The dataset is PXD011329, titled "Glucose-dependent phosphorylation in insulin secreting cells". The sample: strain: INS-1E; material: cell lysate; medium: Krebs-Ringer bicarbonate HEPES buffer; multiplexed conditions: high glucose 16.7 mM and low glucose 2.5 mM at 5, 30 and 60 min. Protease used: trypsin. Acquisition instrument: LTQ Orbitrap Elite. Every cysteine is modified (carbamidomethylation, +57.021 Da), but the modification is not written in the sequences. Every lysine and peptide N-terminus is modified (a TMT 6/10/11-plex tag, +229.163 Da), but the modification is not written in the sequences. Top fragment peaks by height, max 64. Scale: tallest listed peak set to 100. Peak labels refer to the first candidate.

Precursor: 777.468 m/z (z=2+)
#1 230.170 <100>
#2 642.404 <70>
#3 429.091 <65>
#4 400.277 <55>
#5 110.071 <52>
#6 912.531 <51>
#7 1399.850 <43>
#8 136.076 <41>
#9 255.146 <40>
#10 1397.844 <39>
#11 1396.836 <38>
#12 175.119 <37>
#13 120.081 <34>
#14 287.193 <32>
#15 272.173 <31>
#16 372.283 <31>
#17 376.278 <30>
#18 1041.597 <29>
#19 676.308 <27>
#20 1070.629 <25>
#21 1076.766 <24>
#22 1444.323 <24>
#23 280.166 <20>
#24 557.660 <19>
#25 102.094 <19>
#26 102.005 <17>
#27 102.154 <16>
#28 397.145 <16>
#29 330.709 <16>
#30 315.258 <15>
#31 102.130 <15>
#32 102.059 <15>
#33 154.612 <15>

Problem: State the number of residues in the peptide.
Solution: Peptide length = 12 residues.

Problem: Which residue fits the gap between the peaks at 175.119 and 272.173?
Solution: The gap is 97.054, which matches proline (P), residue mass 97.053.

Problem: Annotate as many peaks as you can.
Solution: 230.170 is tag ion, 642.404 is b(4), 400.277 is b(2), 912.531 is y(8), 255.146 is y(2)-NH3, 175.119 is y(1), 287.193 is b(1), 272.173 is y(2), 372.283 is a(2), 1070.629 is b(8)

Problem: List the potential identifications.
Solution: GLIEPISMIVPR
Est. probability: 0.99

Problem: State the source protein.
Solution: Coronin (Coro2b, F1LMV9), residues 348 to 359.